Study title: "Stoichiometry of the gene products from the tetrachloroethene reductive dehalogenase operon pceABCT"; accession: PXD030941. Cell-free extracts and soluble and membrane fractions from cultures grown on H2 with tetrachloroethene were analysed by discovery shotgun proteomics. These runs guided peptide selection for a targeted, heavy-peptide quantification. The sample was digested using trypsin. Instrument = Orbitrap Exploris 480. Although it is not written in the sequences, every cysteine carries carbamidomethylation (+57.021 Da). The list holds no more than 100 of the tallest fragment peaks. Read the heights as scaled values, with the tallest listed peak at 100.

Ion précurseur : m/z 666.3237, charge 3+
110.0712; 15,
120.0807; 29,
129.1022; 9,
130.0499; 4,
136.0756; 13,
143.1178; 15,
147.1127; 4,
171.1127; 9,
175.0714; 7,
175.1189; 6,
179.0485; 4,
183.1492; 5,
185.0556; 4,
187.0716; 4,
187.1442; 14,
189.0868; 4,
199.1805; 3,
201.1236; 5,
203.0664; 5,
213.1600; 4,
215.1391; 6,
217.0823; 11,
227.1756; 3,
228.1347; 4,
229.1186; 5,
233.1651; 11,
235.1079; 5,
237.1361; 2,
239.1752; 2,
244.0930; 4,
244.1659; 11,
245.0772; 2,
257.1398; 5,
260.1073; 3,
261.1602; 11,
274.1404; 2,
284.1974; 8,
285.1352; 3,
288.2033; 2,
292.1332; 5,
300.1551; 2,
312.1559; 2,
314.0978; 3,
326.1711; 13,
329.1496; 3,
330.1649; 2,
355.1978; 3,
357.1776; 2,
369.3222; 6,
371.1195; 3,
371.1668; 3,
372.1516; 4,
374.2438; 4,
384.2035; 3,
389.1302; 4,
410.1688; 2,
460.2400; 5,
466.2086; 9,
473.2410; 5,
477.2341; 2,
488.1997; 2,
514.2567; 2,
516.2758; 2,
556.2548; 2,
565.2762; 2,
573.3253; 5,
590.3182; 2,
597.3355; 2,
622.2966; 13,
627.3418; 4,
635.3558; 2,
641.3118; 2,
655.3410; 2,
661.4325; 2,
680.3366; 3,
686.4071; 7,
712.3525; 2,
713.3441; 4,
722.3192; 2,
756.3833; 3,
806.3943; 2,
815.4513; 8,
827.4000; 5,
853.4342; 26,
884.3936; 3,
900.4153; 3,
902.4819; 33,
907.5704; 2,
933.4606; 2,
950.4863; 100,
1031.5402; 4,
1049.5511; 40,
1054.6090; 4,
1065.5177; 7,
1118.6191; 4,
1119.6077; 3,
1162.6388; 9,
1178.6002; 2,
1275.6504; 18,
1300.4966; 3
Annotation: 175.1189 -> y(1) +R | 514.2567 -> y(4) +MAH | 627.3418 -> y(5) +L | 756.3833 -> y(6) +E | 853.4342 -> y(7) +P | 950.4863 -> y(8) +P | 1065.5177 -> y(9) +D | 1178.6002 -> y(10) +L | 1275.6504 -> y(11) +P | 217.0823 -> b(2) +TD | 722.3192 -> b(7) | 933.4606 -> y(8)-17 | 189.0868 -> a(2) | 260.1073 -> int GMA | 326.1711 -> int PLD | 473.2410 -> int FPLD | 110.0712 -> immonium H | 120.0807 -> immonium F
Best hit: TDVGMAFPLDPPELMAHR [0.99]
Modified residues: none
Elemental formula: C88H137N23O26S2
Theoretical neutral mass: 1995.9547 Da
Mass error: -2.7 ppm
Share of listed intensity explained: 36%
Bonds covered: 10 of 17
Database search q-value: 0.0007